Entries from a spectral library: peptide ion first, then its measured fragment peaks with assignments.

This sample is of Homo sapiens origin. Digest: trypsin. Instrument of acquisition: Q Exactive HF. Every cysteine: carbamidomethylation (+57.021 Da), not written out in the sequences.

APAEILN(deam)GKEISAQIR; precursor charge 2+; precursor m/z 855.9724
1542.839 [15] = y14
1480.682 [11]
1471.783 [8] = y13
1406.632 [11]
1342.752 [34] = y12
1229.683 [100] = y11
1211.687 [14] = y11-H2O
1116.592 [95] = y10
1001.570 [100] = y9
848.915 [8]
847.887 [11]
846.968 [16] = parent-H2O++
834.392 [11]
833.386 [8]
820.457 [12] = y15++
816.464 [52] = y7
687.410 [27] = y6
671.885 [10] = y12++
574.330 [26] = y5
529.864 [8]
524.309 [7] = internal-PAEIL
482.262 [41] = b5
454.264 [36] = a5
411.226 [30] = internal-PAEI
369.178 [71] = b4
341.181 [12] = a4
306.159 [33]
298.139 [46] = internal-PAE
287.682 [9]
240.135 [32] = b3
175.119 [17] = y1
169.097 [38] = b2
141.102 [26] = a2
139.121 [6]
136.076 [8]
135.985 [6]
134.106 [6]
129.102 [37]
123.958 [7]
104.240 [7]
103.085 [9]
Confidence in the match: very high

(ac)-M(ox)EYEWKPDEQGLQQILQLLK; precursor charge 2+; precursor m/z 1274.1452
1622.911 [100] = y14
1564.659 [7] = b12
1476.801 [7]
1410.815 [9] = y12
1363.699 [7]
1250.631 [11]
1242.651 [51]
1242.128 [8]
1153.718 [8] = y10
1009.493 [8]
969.558 [7]
935.451 [7]
911.384 [9]
910.894 [17] = b14++
902.389 [7] = b14-NH3++
896.413 [22]
876.505 [24] = y15++ 13C
876.006 [18] = y15++
805.344 [6]
797.279 [11] = b5
768.359 [8]
733.284 [9] = b5-CH4SO
727.501 [6] = y6
699.315 [8]
614.418 [33] = y5
611.204 [64] = b4
593.197 [6] = b4-H2O
557.388 [8]
547.204 [37] = b4-CH4SO
534.304 [7]
501.343 [18] = y4
482.160 [80] = b3
466.268 [6]
454.162 [24] = a3
422.157 [60] = internal-EYE
418.159 [30] = b3-CH4SO
404.144 [26] = internal-EYE-H2O
373.282 [12] = y3
355.233 [25] = internal-QIL
319.096 [82] = b2
316.129 [9] = internal-EW
315.182 [47] = internal-WK
306.026 [23]
298.153 [34]
293.113 [54] = internal-EY
275.103 [10] = internal-EY-H2O
265.119 [11] = internal-EY-CO
260.196 [22] = y2
255.097 [20] = b2-CH4SO
247.109 [6]
244.165 [9]
242.150 [30] = internal-LQ
190.053 [67] = b1
183.150 [7]
175.119 [9]
170.058 [6]
159.092 [10] = immonium W
147.113 [12] = y1
136.076 [18] = immonium Y
130.087 [9] = y1-NH3
129.103 [61] = y1-H2O
120.081 [7]
102.056 [6] = immonium E
101.072 [7] = immonium Q
Confidence in the match: high